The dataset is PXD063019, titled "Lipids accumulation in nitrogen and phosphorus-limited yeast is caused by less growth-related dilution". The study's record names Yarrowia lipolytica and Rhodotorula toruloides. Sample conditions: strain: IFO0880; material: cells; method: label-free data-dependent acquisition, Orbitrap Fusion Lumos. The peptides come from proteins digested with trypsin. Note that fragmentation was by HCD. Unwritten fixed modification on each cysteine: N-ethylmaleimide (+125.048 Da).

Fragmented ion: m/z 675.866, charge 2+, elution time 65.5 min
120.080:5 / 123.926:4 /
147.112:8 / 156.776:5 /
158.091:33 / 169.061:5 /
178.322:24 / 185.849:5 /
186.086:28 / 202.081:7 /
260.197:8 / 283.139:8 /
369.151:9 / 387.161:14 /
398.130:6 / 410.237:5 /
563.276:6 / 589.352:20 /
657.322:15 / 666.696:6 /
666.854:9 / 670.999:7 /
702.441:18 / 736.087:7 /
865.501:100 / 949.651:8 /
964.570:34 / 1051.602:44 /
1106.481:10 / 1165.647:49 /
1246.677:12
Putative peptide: NANSVYIDTILK (confidence 0.99)
Modified residues: none; Matched intensity: 74%; Backbone bonds with an ion: 8 of 11; Neutral mass: 1349.717 Da; Peptide ends: one end was not made by the enzyme
Fragment matches:
147.11,y1
260.20,y2
589.35,y5
702.44,y6
865.50,y7
964.57,y8
1051.60,y9
1165.65,y10
186.09,b2
387.16,b4
169.06,b2-NH3
369.15,b4-H2O
158.09,a2
666.85,p-H2O^2
202.08,internal-NS